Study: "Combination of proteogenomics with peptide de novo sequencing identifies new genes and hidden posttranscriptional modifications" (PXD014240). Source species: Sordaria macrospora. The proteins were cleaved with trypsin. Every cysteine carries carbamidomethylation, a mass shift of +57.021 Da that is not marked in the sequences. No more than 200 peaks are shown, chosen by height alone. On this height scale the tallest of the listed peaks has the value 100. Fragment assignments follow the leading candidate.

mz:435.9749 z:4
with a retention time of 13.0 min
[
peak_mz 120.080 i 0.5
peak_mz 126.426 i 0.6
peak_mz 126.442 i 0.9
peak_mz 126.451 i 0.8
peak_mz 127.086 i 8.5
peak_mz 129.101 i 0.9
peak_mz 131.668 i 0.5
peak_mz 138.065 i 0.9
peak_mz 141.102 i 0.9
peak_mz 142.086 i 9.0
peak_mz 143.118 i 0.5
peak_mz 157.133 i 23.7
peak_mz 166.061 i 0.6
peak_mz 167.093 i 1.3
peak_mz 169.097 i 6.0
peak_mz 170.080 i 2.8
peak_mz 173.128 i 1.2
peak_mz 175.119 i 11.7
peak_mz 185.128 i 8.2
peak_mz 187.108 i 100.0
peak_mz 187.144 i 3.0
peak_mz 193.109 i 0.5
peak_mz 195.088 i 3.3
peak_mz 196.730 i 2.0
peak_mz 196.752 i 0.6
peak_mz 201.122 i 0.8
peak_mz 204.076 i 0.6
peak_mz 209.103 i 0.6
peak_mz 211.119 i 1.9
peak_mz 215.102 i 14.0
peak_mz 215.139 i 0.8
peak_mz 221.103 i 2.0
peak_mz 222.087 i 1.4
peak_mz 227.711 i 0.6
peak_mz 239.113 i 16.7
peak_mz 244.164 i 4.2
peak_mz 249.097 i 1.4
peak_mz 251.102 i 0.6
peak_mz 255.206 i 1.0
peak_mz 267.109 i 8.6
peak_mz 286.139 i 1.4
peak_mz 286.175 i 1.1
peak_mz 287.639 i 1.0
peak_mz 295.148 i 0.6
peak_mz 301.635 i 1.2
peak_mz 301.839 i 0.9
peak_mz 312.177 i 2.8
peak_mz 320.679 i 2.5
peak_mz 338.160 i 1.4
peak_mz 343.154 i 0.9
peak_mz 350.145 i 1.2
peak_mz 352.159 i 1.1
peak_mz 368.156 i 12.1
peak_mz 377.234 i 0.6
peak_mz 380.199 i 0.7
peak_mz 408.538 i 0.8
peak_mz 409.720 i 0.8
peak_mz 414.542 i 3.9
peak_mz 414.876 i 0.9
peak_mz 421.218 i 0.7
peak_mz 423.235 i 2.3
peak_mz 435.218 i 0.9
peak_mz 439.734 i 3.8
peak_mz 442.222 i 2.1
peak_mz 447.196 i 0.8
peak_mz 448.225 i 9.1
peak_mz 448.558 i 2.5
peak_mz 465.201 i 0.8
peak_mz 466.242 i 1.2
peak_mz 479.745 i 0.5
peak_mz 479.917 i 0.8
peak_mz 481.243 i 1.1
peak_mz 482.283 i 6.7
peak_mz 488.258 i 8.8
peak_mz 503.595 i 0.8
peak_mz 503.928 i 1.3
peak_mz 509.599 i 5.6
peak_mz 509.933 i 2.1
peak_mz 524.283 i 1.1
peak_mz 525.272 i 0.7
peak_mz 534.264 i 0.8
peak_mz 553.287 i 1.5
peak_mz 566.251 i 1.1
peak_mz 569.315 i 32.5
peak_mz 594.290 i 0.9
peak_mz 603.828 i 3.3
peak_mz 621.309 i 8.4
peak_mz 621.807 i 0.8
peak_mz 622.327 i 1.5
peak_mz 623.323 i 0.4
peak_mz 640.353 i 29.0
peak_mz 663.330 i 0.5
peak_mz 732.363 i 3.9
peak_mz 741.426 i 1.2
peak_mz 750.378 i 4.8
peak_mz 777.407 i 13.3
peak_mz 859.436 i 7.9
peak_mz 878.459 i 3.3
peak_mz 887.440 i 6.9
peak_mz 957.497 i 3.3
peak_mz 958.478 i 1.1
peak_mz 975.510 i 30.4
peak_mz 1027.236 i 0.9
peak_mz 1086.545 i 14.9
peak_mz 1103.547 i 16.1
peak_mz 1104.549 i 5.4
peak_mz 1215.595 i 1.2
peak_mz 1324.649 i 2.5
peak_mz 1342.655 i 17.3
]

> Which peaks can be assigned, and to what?
y1 (175.119) | y2 (312.177) | y4 (482.283) | y5 (569.315) | y6 (640.353) | y6++ (320.679) | y7 (777.407) | y8 (878.459) | y8++ (439.734) | y9 (975.510) | y9++ (488.258) | y11++ (621.309) | y11+++ (414.542) | y12 (1342.655) | y12+++ (448.225) | y14+++ (509.599) | b2 (215.102) | b3 (286.139) | y2-NH3 (295.148) | y7-H2O++ (380.199) | y9-H2O (957.497) | y9-NH3 (958.478) | y9-NH3++ (479.745) | y10-H2O (1086.545) | y12-H2O (1324.649) | a2 (187.108) | int AI-CO (157.133) | int AI (185.128) | int IT-CO (187.144) | int HA (209.103) | int TH-CO (211.119) | int IT (215.139) | int TH-H2O (221.103) | int TH (239.113) | int HE-H2O (249.097) | int HE (267.109) | int AIT (286.175) | int THE-H2O (350.145) | int THE (368.156) | int AITH (423.235) | int ITHE (481.243) | y11+++ 13C (414.876) | y12+++ 13C (448.558) | y14+++ 13C (509.933) | y11++ 13C (621.807)

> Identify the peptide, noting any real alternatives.
DVAITHEPTHASGLHR 0.99

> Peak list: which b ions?
b2 and b3.